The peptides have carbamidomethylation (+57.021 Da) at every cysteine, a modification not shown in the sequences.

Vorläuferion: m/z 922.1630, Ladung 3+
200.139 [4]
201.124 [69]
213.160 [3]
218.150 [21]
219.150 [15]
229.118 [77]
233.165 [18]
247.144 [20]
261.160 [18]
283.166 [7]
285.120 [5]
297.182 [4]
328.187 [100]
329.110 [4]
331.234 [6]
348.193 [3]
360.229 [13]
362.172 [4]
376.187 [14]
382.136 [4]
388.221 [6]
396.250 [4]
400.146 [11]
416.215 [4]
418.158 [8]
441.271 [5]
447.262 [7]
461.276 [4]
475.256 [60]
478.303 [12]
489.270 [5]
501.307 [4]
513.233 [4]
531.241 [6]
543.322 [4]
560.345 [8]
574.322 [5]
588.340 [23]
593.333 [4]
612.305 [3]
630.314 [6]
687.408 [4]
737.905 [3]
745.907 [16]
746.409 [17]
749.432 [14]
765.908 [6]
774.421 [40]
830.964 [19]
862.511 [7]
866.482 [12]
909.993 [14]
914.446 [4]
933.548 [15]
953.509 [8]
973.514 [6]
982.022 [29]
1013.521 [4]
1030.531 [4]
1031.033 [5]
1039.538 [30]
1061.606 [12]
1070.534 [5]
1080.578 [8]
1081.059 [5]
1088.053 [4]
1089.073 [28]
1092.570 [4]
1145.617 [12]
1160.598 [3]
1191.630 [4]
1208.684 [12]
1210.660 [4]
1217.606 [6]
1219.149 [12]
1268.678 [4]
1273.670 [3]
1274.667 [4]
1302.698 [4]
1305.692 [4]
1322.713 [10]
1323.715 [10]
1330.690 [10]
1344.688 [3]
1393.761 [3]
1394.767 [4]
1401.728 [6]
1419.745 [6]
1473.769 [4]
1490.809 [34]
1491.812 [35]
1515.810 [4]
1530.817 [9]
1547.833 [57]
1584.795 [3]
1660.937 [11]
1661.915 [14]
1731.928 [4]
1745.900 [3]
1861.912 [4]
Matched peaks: 218.150 = y2 +AK; 331.234 = y3 +I; 478.303 = y4 +F; 593.333 = y5 +D; 749.432 = y6 +R; 862.511 = y7 +I; 933.548 = y8 +A; 1061.606 = y9 +Q; 1208.684 = y10 +F; 1322.713 = y11 +N; 1393.761 = y12 +A; 1490.809 = y13 +P; 745.907 = y13(2+); 1547.833 = y14 +G; 774.421 = y14(2+); 830.964 = y15(2+) +L; 866.482 = y16(2+) +A; 909.993 = y17(2+) +S; 953.509 = y18(2+) +S; 982.022 = y19(2+) +G; 1039.538 = y20(2+) +D; 1089.073 = y21(2+) +V; 1145.617 = y22(2+) +L; 1219.149 = y23(2+) +F; 1268.678 = y24(2+) +V; 229.118 = b2 +DI; 328.187 = b3 +V; 475.256 = b4 +F; 588.340 = b5 +L; 687.408 = b6 +V; 1274.667 = b13; 200.139 = y2-H2O; 461.276 = y4-NH3; 1305.692 = y11-NH3; 1530.817 = y14-NH3; 765.908 = y14-NH3(2+); 973.514 = y19-NH3(2+); 1030.531 = y20-H2O(2+); 1031.033 = y20-NH3(2+); 201.124 = a2; 447.262 = a4; 560.345 = a5; 213.160 = internal IV; 219.150 = internal VF-CO; 233.165 = internal FL-CO; 247.144 = internal VF; 261.160 = internal FL; 360.229 = internal IVF; 376.187 = internal DFI; 746.409 = y13(2+) 13C; 1323.715 = y11 13C; 1394.767 = y12 13C; 1491.812 = y13 13C
Sequence: DIVFLVDGSSALGPANFQAIRDFIAK
ID confidence: almost certain
Calculated mass: 2763.4596 Da; Share of listed intensity explained: 80%; Order not shown by the fragments: D1-I2, A25-K26

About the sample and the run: Sampled organism(s): Sus scrofa domesticus. Experimental condition: material: decellularized heart extracellular matrix hydrogel. For digestion, trypsin was used. Acquisition details: instrument Q Exactive HF, fragmentation HCD.